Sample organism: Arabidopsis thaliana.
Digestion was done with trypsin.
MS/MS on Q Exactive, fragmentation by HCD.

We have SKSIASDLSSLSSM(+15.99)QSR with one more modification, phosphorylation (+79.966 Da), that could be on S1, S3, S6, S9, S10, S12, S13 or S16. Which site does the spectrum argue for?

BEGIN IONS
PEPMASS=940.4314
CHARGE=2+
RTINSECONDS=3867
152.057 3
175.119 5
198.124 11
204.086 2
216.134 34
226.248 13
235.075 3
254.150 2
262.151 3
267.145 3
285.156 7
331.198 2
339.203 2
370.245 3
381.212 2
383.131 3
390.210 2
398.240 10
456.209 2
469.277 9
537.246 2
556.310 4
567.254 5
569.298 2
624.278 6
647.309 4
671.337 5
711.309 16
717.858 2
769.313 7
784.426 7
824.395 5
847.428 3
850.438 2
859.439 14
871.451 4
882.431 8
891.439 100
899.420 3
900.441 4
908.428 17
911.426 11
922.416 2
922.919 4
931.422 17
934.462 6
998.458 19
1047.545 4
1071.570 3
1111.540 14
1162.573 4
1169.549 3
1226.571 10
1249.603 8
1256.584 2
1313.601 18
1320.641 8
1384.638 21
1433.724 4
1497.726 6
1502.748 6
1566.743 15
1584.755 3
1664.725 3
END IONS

With the modification on S3 there is a fit to b_2 at 216.134 and y_15 at 1664.725; with it on S1 there is not. The evidence from y_12 at 1313.601, y_13 at 1384.638 and y_14 at 1497.726 fits S3 and not S6. For y_9 at 998.458, y_12 at 1313.601 and y_13 at 1384.638, S3 gives a match and placement on S9 gives none. The site turns out to be S3: SKS(+79.97)IASDLSSLSSM(+15.99)QSR.

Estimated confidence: 95%
Peaks accounted for:
| m/z | ion |
|---|---|
| 175.119 | y_1 |
| 262.151 | y_2 |
| 390.210 | y_3 |
| 537.246 | y_4 |
| 624.278 | y_5 |
| 711.309 | y_6 |
| 824.395 | y_7 |
| 911.426 | y_8 |
| 998.458 | y_9 |
| 1111.540 | y_10 |
| 1226.571 | y_11 |
| 1313.601 | y_12 |
| 1384.638 | y_13 |
| 1497.726 | y_14 |
| 1664.725 | y_15 |
| 216.134 | b_2 |
| 383.131 | b_3 |
| 567.254 | b_5 |
| 769.313 | b_7 |
| 1169.549 | b_11 |
| 1256.584 | b_12 |
| 647.309 | y_6-CH4SO |
| 847.428 | y_8-CH4SO |
| 934.462 | y_9-CH4SO |
| 1047.545 | y_10-CH4SO |
| 1162.573 | y_11-CH4SO |
| 1249.603 | y_12-CH4SO |
| 1320.641 | y_13-CH4SO |
| 1433.724 | y_14-CH4SO |
| 1566.743 | y_15-H3PO4 |
| 198.124 | b_2-H2O |
| 285.156 | b_3-H3PO4 |
| 398.240 | b_4-H3PO4 |
| 469.277 | b_5-H3PO4 |
| 556.310 | b_6-H3PO4 |
| 671.337 | b_7-H3PO4 |
| 784.426 | b_8-H3PO4 |
| 871.451 | b_9-H3PO4 |
| 1071.570 | b_11-H3PO4 |
| 891.439 | precursor-H3PO4 2+ |
| 908.428 | precursor-CH4SO 2+ |
| 931.422 | precursor-H2O 2+ |
| 235.075 | internal SM(+15.99) |